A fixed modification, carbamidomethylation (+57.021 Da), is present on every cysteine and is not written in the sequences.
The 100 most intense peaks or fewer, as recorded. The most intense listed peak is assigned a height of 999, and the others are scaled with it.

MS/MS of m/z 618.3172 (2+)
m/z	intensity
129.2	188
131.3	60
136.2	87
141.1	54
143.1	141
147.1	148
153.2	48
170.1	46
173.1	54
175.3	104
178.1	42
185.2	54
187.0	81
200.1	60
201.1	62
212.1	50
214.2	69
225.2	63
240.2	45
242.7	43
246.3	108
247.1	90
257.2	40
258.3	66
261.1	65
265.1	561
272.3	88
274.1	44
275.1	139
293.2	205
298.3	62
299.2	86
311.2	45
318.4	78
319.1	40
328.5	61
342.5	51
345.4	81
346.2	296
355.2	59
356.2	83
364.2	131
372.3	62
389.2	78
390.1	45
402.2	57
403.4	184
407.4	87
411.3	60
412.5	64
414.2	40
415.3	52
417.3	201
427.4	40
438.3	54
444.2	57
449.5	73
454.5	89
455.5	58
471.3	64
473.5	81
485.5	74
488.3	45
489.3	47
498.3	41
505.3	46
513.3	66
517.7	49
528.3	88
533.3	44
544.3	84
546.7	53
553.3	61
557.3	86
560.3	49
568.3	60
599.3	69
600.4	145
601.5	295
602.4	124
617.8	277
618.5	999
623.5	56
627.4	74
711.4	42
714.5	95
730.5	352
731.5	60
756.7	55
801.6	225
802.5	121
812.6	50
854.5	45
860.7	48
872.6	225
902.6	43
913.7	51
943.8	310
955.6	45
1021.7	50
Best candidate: EYAAAEGAQVVK, confident
Mods: none; Precursor error: +0.4 ppm; Intensity explained: 40%; Bonds covered: 10 of 11; Neutral mass: 1234.620 Da; Stretches of unproven order: E1-Y2
Peak annotations: 147.1 = y1 +K; 246.3 = y2 +V; 345.4 = y3 +V; 473.5 = y4 +Q; 544.3 = y5 +A; 601.5 = y6 +G; 730.5 = y7 +E; 801.6 = y8 +A; 872.6 = y9 +A; 943.8 = y10 +A; 293.2 = b2 +EY; 364.2 = b3 +A; 129.2 = y1-H2O; 854.5 = y9-H2O; 275.1 = b2-H2O; 346.2 = b3-H2O; 417.3 = b4-H2O; 488.3 = b5-H2O; 265.1 = a2; 136.2 = Y immonium; 602.4 = y6 13C; 731.5 = y7 13C; 802.5 = y8 13C

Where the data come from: Protease for the digest: trypsin. For these spectra the fragmentation method was HCD. Fragment masses are of low resolution, good to about 0.5 m/z.